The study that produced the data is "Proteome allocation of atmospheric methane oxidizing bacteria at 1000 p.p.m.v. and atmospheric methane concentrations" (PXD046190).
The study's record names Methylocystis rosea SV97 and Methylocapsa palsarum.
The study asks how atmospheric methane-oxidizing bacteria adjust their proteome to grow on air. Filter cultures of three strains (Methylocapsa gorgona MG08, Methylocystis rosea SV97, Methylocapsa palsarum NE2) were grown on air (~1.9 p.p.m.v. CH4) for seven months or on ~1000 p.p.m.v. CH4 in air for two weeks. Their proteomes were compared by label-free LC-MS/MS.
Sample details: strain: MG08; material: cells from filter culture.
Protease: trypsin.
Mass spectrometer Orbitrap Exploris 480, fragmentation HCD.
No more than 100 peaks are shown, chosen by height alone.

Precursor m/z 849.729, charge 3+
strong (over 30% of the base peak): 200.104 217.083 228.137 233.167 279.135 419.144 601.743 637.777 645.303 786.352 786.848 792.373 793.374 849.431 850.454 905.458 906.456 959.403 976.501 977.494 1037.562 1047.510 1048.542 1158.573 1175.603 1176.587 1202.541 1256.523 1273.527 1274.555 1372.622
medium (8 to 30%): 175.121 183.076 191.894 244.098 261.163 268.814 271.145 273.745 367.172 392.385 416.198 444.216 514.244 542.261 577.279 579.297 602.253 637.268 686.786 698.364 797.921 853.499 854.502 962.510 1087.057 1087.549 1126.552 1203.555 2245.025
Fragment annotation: 279.14 [y2 +PY] | 416.20 [y3 +H] | 645.30 [y5 +TQ] | 792.37 [y6 +F] | 905.46 [y7 +L] | 976.50 [y8 +A] | 1175.60 [y10 +QA] | 217.08 [b2 +TD] | 419.14 [b4 +SD] | 959.40 [b9] | 1273.53 [b12 +NEA] | 1158.57 [y10-17] | 579.30 [y10-18(2+)] | 200.10 [QA internal] | 228.14 [LN internal] | 233.17 [LF-28 internal] | 261.16 [LF internal] | 514.24 [FTQH internal] | 793.37 [y6+i] | 906.46 [y7+i]
Call: TDSDPSDQLNEAVQAALFTQHPY [very high, 99%]
Molecular formula: C110H163N29O41 | Theoretical neutral mass: 2546.1561 Da | Explained intensity: 42% | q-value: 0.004 | Measured neutral mass: 2546.165 Da | Termini: one end was not made by the enzyme | Order not shown by the fragments: T1-D2, S3-D4, P5-L9, N10-A12, Q14-A15, T19-Q20, P22-Y23